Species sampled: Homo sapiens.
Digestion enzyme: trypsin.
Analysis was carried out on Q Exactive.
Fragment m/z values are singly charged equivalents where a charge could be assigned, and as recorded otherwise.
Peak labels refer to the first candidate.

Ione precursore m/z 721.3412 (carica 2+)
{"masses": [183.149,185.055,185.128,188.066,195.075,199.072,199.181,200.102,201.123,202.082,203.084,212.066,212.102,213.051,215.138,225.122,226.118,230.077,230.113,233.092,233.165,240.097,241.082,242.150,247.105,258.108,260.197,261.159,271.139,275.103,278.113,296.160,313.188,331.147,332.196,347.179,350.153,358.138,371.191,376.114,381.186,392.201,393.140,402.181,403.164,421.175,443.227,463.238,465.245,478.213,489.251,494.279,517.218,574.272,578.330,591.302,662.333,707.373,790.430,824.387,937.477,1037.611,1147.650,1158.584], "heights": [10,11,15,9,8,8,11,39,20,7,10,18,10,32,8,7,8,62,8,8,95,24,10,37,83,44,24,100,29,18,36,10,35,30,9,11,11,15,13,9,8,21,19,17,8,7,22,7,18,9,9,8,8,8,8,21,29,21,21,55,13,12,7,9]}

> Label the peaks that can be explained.
230.077 = y(2)-NH3+, 233.165 = a(2)+, 247.105 = y(2)+, 261.159 = b(2)+, 271.139 = internal AQA, 313.188 = internal QAL, 331.147 = internal MAQ, 350.153 = internal FMA, 371.191 = internal LQE, 392.201 = b(3)+, 393.140 = y(3)-NH3+, 402.181 = internal MAQA, 403.164 = internal QEY-H2O, 421.175 = internal QEY, 463.238 = b(4)+, 478.213 = internal FMAQ, 574.272 = b(5)-NH3+, 591.302 = b(5)+, 662.333 = b(6)+

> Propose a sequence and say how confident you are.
{"LFMAQALQEYNN": "99%"}

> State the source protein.
Eukaryotic translation initiation factor 3 subunit H (EIF3H, O15372), residues 341 to 352.

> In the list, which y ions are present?
y2.

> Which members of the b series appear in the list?
b2, b3, b4, b5 and b6.

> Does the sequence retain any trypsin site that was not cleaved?
There are none.